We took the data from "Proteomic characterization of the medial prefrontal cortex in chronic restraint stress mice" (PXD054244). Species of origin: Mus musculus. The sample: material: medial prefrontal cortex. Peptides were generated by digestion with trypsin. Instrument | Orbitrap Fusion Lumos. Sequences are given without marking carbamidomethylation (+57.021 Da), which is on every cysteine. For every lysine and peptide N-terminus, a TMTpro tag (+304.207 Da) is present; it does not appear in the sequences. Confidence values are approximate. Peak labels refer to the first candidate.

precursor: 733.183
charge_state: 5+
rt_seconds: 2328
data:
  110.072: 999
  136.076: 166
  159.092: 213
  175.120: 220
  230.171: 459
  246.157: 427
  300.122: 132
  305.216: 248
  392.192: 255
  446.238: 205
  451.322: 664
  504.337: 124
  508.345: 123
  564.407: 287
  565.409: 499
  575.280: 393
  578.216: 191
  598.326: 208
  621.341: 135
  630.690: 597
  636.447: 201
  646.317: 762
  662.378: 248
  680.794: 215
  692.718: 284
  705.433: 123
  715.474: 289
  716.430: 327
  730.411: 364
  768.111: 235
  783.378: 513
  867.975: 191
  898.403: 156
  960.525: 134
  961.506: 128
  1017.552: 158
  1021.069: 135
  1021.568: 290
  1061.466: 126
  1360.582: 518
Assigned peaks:
mz,ion
110.072,imm H
646.317,y(6)
630.690,b(8)+++
1360.582,y(12)
783.378,y(7)
246.157,y(2)
575.280,y(5)
730.411,b(10)+++
692.718,b(9)+++
392.192,y(7)++
305.216,cleaved tag
768.111,b(11)+++
175.120,y(1)
680.794,y(12)++
159.092,imm W
446.238,y(4)
578.216,internal PSDYD
136.076,imm Y
898.403,y(8)
621.341,b(5)++
300.122,internal PSD
1061.466,y(9)
Candidates, best first:
#1 MDKEETKDWILPSDYDHAEAEAR - confident, 99%
Elemental formula: C142[13C]21H252N34[15N]6O52S
Calculated mass: 3660.8552 Da
Explained intensity: 62%
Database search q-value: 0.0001
Protein: Calumenin (Calu, O35887)
Organism: Mus musculus
Neutral mass: 3660.879 Da